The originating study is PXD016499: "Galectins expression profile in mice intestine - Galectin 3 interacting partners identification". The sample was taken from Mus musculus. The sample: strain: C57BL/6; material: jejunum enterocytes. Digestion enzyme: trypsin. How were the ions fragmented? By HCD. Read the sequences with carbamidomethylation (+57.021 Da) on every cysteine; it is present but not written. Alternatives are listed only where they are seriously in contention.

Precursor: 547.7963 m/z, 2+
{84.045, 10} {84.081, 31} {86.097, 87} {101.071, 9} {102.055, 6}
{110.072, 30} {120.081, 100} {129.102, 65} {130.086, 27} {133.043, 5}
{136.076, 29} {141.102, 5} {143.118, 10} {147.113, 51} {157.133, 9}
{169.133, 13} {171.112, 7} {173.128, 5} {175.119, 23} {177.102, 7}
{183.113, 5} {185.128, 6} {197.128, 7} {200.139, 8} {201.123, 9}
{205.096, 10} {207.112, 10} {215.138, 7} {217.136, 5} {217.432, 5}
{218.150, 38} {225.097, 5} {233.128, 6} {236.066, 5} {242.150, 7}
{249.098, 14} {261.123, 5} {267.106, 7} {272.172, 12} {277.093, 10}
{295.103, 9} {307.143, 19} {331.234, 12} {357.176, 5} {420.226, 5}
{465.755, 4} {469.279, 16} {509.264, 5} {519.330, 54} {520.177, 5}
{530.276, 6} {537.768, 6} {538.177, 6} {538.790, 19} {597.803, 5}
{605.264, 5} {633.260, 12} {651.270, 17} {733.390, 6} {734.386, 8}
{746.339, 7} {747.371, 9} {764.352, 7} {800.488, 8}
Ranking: {"[Acetyl]-DHENIIIAK": "probable, 90%"}
Modifications: acetylation on the N-terminus; Chemical formula: C48H79N13O16; Precursor error: +1.2 ppm; From protein: Protein disulfide-isomerase (P4hb, P09103); Position in protein: 418-426; Species: Mus musculus; Precursor neutral mass: 1093.578 Da; Order not shown by the fragments: E3-I5
Matched peaks: {"Imm-E-H2O": 84.045, "Imm-K-NH3": 84.081, "Imm-L/I": 86.097, "Imm-E": 102.055, "Imm-H": 110.072, "y1-H2O+": 129.102, "y1-NH3+": 130.086, "y1+": 147.113, "y2-H2O+": 200.139, "y2-NH3+": 201.123, "y2+": 218.150, "a2+": 267.106, "b2-H2O+": 277.093, "b2+": 295.103, "y3+": 331.234, "internal-ENI": 357.176, "y8++": 469.279, "b4-H2O+": 520.177, "precursor-H2O++": 538.790, "b5-H2O+": 633.260, "b5+": 651.270, "b6-H2O+": 746.339, "b6+": 764.352, "y7+": 800.488}